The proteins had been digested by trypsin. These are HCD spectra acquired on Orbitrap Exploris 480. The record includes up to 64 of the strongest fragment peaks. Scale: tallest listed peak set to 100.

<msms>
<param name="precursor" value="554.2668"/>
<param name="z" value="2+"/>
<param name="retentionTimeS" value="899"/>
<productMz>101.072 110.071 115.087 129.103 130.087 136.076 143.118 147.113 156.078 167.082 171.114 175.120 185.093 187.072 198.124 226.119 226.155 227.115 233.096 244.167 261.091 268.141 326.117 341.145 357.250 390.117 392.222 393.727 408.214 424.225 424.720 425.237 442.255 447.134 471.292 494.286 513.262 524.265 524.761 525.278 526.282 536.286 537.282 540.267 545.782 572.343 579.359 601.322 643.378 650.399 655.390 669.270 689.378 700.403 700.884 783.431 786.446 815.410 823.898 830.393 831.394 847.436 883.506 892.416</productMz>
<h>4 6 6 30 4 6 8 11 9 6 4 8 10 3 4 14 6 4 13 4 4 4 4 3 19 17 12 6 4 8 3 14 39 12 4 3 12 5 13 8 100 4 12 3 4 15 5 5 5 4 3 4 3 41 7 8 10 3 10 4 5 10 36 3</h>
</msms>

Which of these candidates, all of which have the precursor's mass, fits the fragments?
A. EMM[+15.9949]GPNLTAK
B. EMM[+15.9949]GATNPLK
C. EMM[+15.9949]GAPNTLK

B, sequence EMM[+15.9949]GATNPLK.

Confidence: 99%
Fragment matches: {"y1-H2O": 129.103, "y1-NH3": 130.087, "y1": 147.113, "a2": 233.096, "b2": 261.091, "y3": 357.250, "b3-H2O": 390.117, "y8-CH4SO++": 392.222, "y8++": 424.225, "b4-H2O": 447.134, "y4": 471.292, "y5": 572.343, "y6": 643.378, "y7": 700.403, "y8": 847.436}